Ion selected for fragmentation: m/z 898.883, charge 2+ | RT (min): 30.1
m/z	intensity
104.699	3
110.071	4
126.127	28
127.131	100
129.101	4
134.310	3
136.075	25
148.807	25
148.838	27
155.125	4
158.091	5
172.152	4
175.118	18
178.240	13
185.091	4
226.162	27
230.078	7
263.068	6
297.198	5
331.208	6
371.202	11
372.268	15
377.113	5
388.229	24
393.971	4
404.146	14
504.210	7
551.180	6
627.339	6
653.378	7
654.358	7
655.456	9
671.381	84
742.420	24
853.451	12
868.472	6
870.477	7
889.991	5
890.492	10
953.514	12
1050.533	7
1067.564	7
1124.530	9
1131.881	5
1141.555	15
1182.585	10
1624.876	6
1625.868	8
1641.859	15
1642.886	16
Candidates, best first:
1. (-17.03)-QEYM(+15.99)DNM(+15.99)QAPSVGGVR (confidence 0.99)
Elemental formula: C73H113N21O28S2 | Calculated monoisotopic mass: 1795.7505 Da | Source protein: Translation initiation factor IF-2 (infB, A0AA45L416) | Location: 418-433 | Taxon: Actinosynnema pretiosum | Neutral mass: 1795.751 Da | Stretches of unproven order: Q1-Y3, D5-M7, P10-V12, G14-V15
Labelled peaks:
mz,ion
175.118,y1
331.208,y3
388.229,y4
671.381,y7
742.420,y8
870.477,y9
404.146,b3
551.180,b4
158.091,y1-NH3
371.202,y4-NH3
653.378,y7-H2O
654.358,y7-NH3
853.451,y9-NH3
953.514,y10-CH4SO
1067.564,y11-CH4SO
1182.585,y12-CH4SO
377.113,int M(+15.99)DN
136.075,immonium Y

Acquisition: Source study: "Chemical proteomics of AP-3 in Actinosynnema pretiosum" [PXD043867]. Taxonomy: Actinosynnema pretiosum. The sample: strain: ATCC 31280; material: mycelium cell lysate; genotype: wild type; extract: photoaffinity probe pull-down, streptavidin enrichment; tmt mix: dead-YNE control probe (126) and QG-YNE AP-3 probe (127). enzyme=trypsin. Instrument: Orbitrap Fusion Lumos, HCD.